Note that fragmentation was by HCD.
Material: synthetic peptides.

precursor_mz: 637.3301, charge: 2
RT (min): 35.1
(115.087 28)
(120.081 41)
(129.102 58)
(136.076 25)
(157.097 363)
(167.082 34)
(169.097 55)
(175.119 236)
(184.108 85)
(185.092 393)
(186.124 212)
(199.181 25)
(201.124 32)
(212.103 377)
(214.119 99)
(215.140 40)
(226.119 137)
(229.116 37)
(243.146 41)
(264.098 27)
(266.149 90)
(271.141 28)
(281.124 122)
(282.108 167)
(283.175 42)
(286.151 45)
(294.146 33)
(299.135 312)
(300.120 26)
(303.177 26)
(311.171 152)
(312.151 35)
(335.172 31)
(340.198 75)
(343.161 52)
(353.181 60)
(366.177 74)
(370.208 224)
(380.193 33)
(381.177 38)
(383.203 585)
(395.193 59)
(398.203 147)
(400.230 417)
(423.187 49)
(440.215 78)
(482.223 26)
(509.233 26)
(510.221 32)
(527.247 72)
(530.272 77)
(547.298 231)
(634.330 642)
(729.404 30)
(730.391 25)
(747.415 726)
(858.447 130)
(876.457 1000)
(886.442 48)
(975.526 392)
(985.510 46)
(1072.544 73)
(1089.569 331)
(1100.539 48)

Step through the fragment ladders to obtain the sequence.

Precursor (2+) at m/z 637.3301: neutral mass 1272.646 Da.

Starting from water plus a proton (19.018), the y series reads from the C-terminus:
y1 175.119: +156.101 = R
y2 303.177: +128.058 = Q
y3 400.230: +97.053 = P
y4 547.298: +147.068 = F
y5 634.330: +87.032 = S
y6 747.415: +113.085 = L/I
y7 876.457: +129.042 = E
y8 975.526: +99.069 = V
y9 1089.569: +114.043 = N
Remaining mass between the last y ion and MH+: 184.08 = a gap consistent with P + S

b-ion ladder, read starting at the N-terminus, from a single proton (1.007):
b2 185.092: +184.085 = a gap consistent with P + S
b3 299.135: +114.043 = N
b4 398.203: +99.068 = V
b5 527.247: +129.044 = E

Sequence with mass gaps: [gap 184.085]NVELSFPQR. L = Leu or Ile.

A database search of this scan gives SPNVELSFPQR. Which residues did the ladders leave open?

- SP: calculated 184.085, observed 184.085
Its calculated mass is 1272.646 Da, and the precursor gives 1272.646.

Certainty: confident, 99%
Interpreted peaks:
imm F 120.08
a(2) 157.10
b(2)-H2O 167.08
y(1) 175.12
int PN-CO 184.11
b(2) 185.09
int NV-CO 186.12
int LS 201.12
int PN 212.10
int NV 214.12
int PQ 226.12
int VE 229.12
a(3) 271.14
b(3)-H2O 281.12
b(3)-NH3 282.11
y(2)-NH3 286.15
b(3) 299.14
y(2) 303.18
int PNV 311.17
int NVE 343.16
a(4) 370.21
b(4)-H2O 380.19
b(4)-NH3 381.18
y(3)-NH3 383.20
b(4) 398.20
y(3) 400.23
int PNVE 440.22
b(5)-H2O 509.23
b(5)-NH3 510.22
b(5) 527.25
y(4)-NH3 530.27
y(4) 547.30
y(5) 634.33
y(6)-H2O 729.40
y(6)-NH3 730.39
y(6) 747.42
y(7)-H2O 858.45
y(7) 876.46
y(8) 975.53
y(9)-NH3 1072.54
y(9) 1089.57